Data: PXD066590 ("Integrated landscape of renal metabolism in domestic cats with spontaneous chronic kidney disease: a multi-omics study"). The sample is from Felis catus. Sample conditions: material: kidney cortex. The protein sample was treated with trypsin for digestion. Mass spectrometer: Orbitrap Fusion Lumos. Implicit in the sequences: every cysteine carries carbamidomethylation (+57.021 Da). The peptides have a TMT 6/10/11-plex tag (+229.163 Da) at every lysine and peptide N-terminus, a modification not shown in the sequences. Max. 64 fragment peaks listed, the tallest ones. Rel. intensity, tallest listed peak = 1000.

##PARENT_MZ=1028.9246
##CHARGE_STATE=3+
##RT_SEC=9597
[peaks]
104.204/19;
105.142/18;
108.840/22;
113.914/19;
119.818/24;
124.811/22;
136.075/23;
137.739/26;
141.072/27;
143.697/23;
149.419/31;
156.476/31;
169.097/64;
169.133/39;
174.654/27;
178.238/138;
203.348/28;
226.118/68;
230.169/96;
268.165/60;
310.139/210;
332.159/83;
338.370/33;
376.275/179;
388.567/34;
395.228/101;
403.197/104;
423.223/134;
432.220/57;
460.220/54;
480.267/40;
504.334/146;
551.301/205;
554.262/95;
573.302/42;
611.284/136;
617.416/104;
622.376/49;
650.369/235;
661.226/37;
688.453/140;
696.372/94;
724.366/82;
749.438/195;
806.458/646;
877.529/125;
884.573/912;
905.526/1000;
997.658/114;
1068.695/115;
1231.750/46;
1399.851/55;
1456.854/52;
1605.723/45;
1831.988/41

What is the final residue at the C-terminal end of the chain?
Lysine (K).

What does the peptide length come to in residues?
26 residues long.

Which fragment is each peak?
mz,ion
376.275,y1
504.334,y2
617.416,y3
688.453,y4
884.573,y6
997.658,y7
1068.695,y8
1231.750,y9
1399.851,y11
480.267,b2
551.301,b3
650.369,b4
749.438,b5
806.458,b6
905.526,b7
622.376,a4
877.529,a7
169.097,int PA
226.118,int GPA
268.165,int IGP
310.139,int PPD
332.159,int PAY
403.197,int PAYA
423.223,int PPDI
554.262,int PPDIM
611.284,int PPDIMG
136.075,imm(Y)
230.169,tag ion

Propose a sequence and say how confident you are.
1) SYAVVGVPPDIMGIGPAYAIPVALQK, 99%